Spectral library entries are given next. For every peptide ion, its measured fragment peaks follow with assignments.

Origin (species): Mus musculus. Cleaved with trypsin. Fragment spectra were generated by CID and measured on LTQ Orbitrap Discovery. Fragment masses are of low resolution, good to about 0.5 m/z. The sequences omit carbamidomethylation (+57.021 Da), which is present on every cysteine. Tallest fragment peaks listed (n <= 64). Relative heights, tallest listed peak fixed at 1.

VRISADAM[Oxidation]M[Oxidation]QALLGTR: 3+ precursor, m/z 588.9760
276.22	0.06 y2+
333.30	0.23 y3+
334.38	0.04
428.51	0.05
430.73	0.05 b8++
446.25	0.24 y4+
447.31	0.05 y4+ M+1
453.53	0.09 y8++
457.43	0.05
488.88	1.00
489.52	0.54
490.48	0.08
504.14	0.08 b9++
511.73	0.05
518.39	0.04
527.07	0.10 y9++
536.59	0.08
538.61	0.04
543.62	0.05
545.74	0.04
546.58	0.06
547.44	0.04
548.53	0.04
553.36	0.07
555.34	0.05
556.56	0.08
559.41	0.31 y5+
560.35	0.11 y5+ M+1
561.55	0.07
562.64	0.14 y10++
595.50	0.04
603.66	0.07
604.26	0.08 b11++
604.96	0.05
610.84	0.05
628.61	0.06
630.39	0.16 y6+
631.39	0.06 y6+ M+1
642.54	0.08 b6+
651.39	0.07
652.15	0.07
660.55	0.22 b12++
661.62	0.04
668.25	0.04
670.54	0.05
708.07	0.15 b13-H2O++
708.73	0.09
709.40	0.06
710.74	0.04
713.39	0.06 b7+
716.82	0.18 b13++
717.58	0.24
732.33	0.09
737.11	0.05
745.39	0.05 b14++
758.63	0.09 y7+
767.29	0.05
768.28	0.04
796.12	0.05 b15++
860.44	0.06 b8+
861.50	0.04 b8+ M+1
905.59	0.06 y8+
976.55	0.11
977.67	0.06
Conf.: very high, 99%

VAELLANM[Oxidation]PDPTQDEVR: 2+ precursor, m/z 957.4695
403.33	0.03 y3+
413.23	0.02 b4+
518.32	0.07 y4+
519.29	0.02 y4+ M+1
526.30	0.03 b5+
597.48	0.05 b6+
646.32	0.05 y5+
666.36	0.01
694.34	0.06 b7-NH3+
695.42	0.03 b7-NH3+ M+1
711.24	0.06 b7+
712.47	0.02
745.40	0.02
751.37	0.02 y13++
781.07	0.01
794.60	0.02
807.88	0.05 y14++
808.53	0.02
823.59	0.02
830.27	0.01
840.59	0.10 b8-H2O+
841.38	0.30 b8-NH3+
842.40	0.08 b8-NH3+ M+1
844.43	0.35 y7+
845.52	0.07 y7+ M+1
858.34	0.39 b8+
859.50	0.11 b8+ M+1
872.40	0.02 y15++
873.09	0.03
892.46	0.02
916.64	0.04
917.67	0.01
925.73	0.18
939.73	0.08
940.70	0.04
948.56	0.06 precursor-H2O++
1038.42	0.03 y9-H2O+
1039.51	0.02
1056.52	1.00 y9+
1057.50	0.36 y9+ M+1
1070.43	0.14 b10+
1071.51	0.03 b10+ M+1
1185.82	0.01
1203.53	0.18 y10+
1204.62	0.08 y10+ M+1
1268.39	0.03
1269.60	0.01
1317.58	0.19 y11+
1318.73	0.09 y11+ M+1
1371.61	0.01
1379.57	0.02
1388.67	0.19 y12+
1389.68	0.08 y12+ M+1
1396.55	0.05 b13+
1397.66	0.03 b13+ M+1
1501.66	0.03 y13+
1502.80	0.02 y13+ M+1
1511.74	0.02 b14+
1640.65	0.02 b15+
1641.76	0.02 b15+ M+1
1722.52	0.03
1723.63	0.02
1739.69	0.09 b16+
1740.70	0.06 b16+ M+1
Conf.: very high, 99%

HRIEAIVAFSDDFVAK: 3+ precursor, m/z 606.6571
218.37	0.02
346.83	0.05
360.74	0.13 b6++
361.46	0.04
396.30	0.04
397.10	0.03
410.45	0.53 b7++
431.88	0.02
445.93	1.00 b8++
446.97	0.03
456.07	0.06
464.80	0.10 y8++
465.44	0.03
491.42	0.12 y9-H2O++
500.34	0.05 y9++
505.32	0.04
519.55	0.59 b9++
540.62	0.04
542.89	0.03
549.98	0.07 y10++
553.89	0.02
562.78	0.27 b10++
563.53	0.13
566.70	0.04
567.63	0.03
570.23	0.05
571.23	0.04
579.42	0.03
580.42	0.03
585.14	0.05
588.37	0.12
589.23	0.11
590.30	0.04
591.73	0.04
594.40	0.04
597.30	0.07
597.90	0.07
598.50	0.05
620.72	0.04
678.05	0.05 b12++
694.35	0.15 y6+
695.43	0.05 y6+ M+1
720.46	0.15 b6+
721.53	0.04 b6+ M+1
737.81	0.03
738.69	0.03
743.38	0.07
744.54	0.05
751.30	0.07
781.43	0.35 y7+
782.46	0.08 y7+ M+1
801.18	0.29 b14++
819.56	0.15 b7+
820.58	0.05 b7+ M+1
836.74	0.22 b15++
837.52	0.03
890.51	0.09 b8+
891.59	0.03 b8+ M+1
910.38	0.03
928.50	0.46 y8+
929.53	0.15 y8+ M+1
981.62	0.03
999.43	0.19 y9+
1000.57	0.08 y9+ M+1
Conf.: very high, 99%

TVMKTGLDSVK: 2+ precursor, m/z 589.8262
173.33	0.09
260.07	0.15
287.23	0.08
333.24	0.17 y3+
341.41	0.11
359.28	0.20
424.24	0.11
480.78	0.25
481.42	0.18
489.76	0.43 y9++
490.52	0.13
494.01	0.12
510.16	0.08
511.29	0.10
512.11	0.15
515.27	0.13
525.19	0.12
528.20	0.18
529.36	0.10
532.77	0.08
534.33	0.09
537.05	0.08
539.40	0.14 y10++
542.23	0.08
543.71	0.11
546.33	0.40
548.18	0.11
551.48	0.07
552.97	0.20
554.40	0.23
555.52	0.16
556.37	0.09
557.14	0.08
560.29	0.10
561.29	0.29 y5+ or b5+
562.38	0.09
563.26	0.18
610.14	0.08
618.33	0.35 y6+
619.57	0.09
641.42	0.13
646.35	0.12
652.69	0.09
656.92	0.09
669.15	0.09
677.55	0.11
681.16	0.10
682.02	0.10
690.01	0.08
696.92	0.13
698.12	0.08
701.33	0.12 y7-H2O+
702.40	0.11
719.36	1.00 y7+
720.49	0.36 y7+ M+1
807.33	0.08
829.60	0.08
832.41	0.08
846.37	0.19 b8+
847.49	0.36 y8+
848.60	0.12 y8+ M+1
978.51	0.58 y9+
979.61	0.22 y9+ M+1
1032.64	0.12 b10+
Conf.: very high, 99%

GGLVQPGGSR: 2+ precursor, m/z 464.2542
228.08	0.11 b3+
262.28	0.02
292.41	0.02
299.25	0.12 a4+
301.24	0.02
319.30	0.02
327.25	0.30 b4+
339.13	0.01
350.76	0.09 y7++
356.25	0.01
376.29	0.02
407.23	0.05 y8++
408.49	0.02
410.21	0.02
419.65	0.02
421.21	0.01
424.44	0.01
427.50	0.02
433.38	0.01
434.48	0.02
437.13	0.03 b5-H2O+
438.23	0.09 b5-NH3+
439.18	0.01 b5-NH3+ M+1
441.76	0.01
442.45	0.02
444.36	0.01
446.51	0.07
447.43	0.02
448.60	0.01
450.31	0.03
451.38	0.02
452.14	0.04
455.19	0.84
456.07	0.07
457.72	0.03
458.51	0.02
473.36	1.00 y5+
474.49	0.02 y5+ M+1
526.90	0.01
552.28	0.01
566.47	0.01
579.46	0.01
583.36	0.01
584.42	0.03 y6-NH3+
588.60	0.02
596.41	0.01
601.33	0.86 y6+
602.49	0.02 y6+ M+1
609.42	0.01
622.50	0.02
666.23	0.02
700.40	0.14 y7+
753.47	0.02
Conf.: very high, 99%